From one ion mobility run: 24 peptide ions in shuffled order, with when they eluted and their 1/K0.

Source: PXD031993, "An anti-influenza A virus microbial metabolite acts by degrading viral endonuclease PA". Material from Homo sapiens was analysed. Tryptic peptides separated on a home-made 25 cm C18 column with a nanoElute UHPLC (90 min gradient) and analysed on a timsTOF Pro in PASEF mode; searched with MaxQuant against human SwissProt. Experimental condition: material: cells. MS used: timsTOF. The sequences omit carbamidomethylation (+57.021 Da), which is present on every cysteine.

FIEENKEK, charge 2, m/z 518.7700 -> 1/K0 0.875, RT 7.6 min
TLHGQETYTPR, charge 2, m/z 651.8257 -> 1/K0 0.985, RT 10.0 min
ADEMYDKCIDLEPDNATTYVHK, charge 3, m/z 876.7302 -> 1/K0 1.047, RT 43.6 min
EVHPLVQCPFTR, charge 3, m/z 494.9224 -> 1/K0 0.786, RT 37.9 min
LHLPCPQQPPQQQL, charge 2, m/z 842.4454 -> 1/K0 1.089, RT 46.0 min
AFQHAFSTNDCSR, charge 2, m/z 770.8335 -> 1/K0 1.032, RT 16.8 min
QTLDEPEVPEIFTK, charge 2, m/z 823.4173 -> 1/K0 1.087, RT 63.5 min
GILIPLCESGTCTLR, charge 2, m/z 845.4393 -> 1/K0 1.089, RT 65.2 min
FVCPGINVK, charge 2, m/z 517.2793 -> 1/K0 0.871, RT 36.3 min
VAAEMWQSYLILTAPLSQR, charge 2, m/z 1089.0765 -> 1/K0 1.232, RT 87.5 min
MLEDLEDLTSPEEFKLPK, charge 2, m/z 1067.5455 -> 1/K0 1.237, RT 74.9 min
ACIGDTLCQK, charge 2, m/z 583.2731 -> 1/K0 0.910, RT 21.5 min
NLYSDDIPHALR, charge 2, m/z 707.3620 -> 1/K0 1.017, RT 41.5 min
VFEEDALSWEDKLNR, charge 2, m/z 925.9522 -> 1/K0 1.179, RT 56.2 min
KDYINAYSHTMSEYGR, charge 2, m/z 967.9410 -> 1/K0 1.153, RT 31.8 min
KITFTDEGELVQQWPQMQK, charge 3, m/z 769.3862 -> 1/K0 0.926, RT 60.2 min
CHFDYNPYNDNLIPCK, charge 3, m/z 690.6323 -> 1/K0 0.885, RT 49.2 min
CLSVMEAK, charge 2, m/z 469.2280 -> 1/K0 0.840, RT 24.0 min
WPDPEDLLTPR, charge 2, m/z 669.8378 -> 1/K0 0.967, RT 72.7 min
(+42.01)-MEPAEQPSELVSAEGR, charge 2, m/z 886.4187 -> 1/K0 1.109, RT 55.0 min
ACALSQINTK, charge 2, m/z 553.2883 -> 1/K0 0.885, RT 20.3 min
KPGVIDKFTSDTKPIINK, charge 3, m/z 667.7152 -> 1/K0 0.874, RT 32.6 min
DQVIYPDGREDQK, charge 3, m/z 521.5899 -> 1/K0 0.812, RT 17.4 min
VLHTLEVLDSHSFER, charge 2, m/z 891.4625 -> 1/K0 1.187, RT 46.0 min